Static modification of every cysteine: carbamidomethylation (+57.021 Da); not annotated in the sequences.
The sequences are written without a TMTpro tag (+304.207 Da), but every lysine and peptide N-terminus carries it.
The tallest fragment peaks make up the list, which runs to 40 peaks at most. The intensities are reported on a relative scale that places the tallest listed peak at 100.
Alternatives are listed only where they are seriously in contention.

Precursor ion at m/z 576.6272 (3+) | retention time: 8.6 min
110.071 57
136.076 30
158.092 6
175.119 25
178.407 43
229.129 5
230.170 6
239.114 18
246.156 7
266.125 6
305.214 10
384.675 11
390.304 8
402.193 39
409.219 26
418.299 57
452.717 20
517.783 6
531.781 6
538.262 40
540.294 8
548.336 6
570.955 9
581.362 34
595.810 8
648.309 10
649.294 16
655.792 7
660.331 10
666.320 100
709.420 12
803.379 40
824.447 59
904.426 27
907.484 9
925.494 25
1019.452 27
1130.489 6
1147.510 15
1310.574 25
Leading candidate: LYQDTHQEYAR
Probability correct: 0.99
Also possible: nothing close
PTMs: only the fixed ones | Molecular formula: C70[13C]7H115N19[15N]2O24 | Error: -0.1 ppm | Intensity explained: 91% | Source protein: Little elongation complex subunit 1 (ICE1, Q9Y2F5) | Location: 108-118 | Measured neutral mass: 1726.860 Da
Peak annotations: 175.119: y1; 246.156: y2; 409.219: y3; 538.262: y4; 666.320: y5; 803.379: y6; 402.193: y6^2+; 904.426: y7; 452.717: y7^2+; 1019.452: y8; 1147.510: y9; 1310.574: y10; 655.792: y10^2+; 418.299: b1; 581.362: b2; 709.420: b3; 824.447: b4; 925.494: b5; 531.781: b6^2+; 595.810: b7^2+; 660.331: b8^2+; 158.092: y1-17; 229.129: y2-17; 648.309: y5-18; 649.294: y5-17; 1130.489: y9-17; 907.484: b5-18; 390.304: a1; 570.955: precursor-17^3+; 239.114: int TH; 266.125: int HQ; 110.071: H immonium; 136.076: Y immonium; 305.214: whole tag

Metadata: The specimen is from Homo sapiens. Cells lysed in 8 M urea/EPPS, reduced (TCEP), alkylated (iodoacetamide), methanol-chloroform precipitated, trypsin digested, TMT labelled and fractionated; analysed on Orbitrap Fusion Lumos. Protease for the digest: trypsin. Data were collected with HCD fragmentation on Orbitrap Fusion Lumos.